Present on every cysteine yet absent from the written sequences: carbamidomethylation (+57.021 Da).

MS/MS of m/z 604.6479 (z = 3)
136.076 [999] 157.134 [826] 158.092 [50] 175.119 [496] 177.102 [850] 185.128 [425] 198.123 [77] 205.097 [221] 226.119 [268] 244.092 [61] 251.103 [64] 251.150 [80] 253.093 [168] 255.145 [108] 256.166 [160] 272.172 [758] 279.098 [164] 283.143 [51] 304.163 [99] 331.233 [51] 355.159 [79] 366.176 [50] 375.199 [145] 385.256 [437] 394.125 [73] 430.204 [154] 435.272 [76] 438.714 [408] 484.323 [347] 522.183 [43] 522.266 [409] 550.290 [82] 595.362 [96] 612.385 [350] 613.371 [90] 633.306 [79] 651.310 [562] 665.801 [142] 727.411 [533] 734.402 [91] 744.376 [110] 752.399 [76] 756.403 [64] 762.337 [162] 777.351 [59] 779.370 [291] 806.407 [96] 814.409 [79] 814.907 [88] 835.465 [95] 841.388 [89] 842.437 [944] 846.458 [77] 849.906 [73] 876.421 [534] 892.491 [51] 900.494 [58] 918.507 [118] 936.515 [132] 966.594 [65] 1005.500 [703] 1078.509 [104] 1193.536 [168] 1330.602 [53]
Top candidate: ALALLHDTTPQEFAER
P(correct): 99%
Formula: C80H126N22O26 | Monoisotopic mass: 1810.9214 Da | Mass error: +0.3 ppm | Matched intensity: 41% | Backbone bonds with an ion: 13 of 15 | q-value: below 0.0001 | Protein match: HTH-type transcriptional regulator (FRAAL1314, Q0RR48) | Residues: 134-149 | Neutral mass: 1810.922 Da
Explained peaks:
157.134	a2
158.092	y1-NH3
175.119	y1
185.128	b2
256.166	b3
304.163	y2
355.159	internal PQE
366.176	internal LHD
375.199	y3
430.204	y7-NH3^2
435.272	internal ALLH
438.714	y7^2
522.266	y4
633.306	y5-H2O
651.310	y5
665.801	y11^2
762.337	y6-NH3
779.370	y6
814.409	y14^2
814.907	y14^2 M+1
835.465	b8
876.421	y7
918.507	b9-H2O
936.515	b9
1078.509	y9
1193.536	y10
1330.602	y11

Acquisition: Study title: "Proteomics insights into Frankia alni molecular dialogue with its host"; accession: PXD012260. The sample was obtained from Frankia alni ACN14a. Recorded for this sample: strain: ACN14a. enzyme=trypsin. MS/MS acquired on Q Exactive.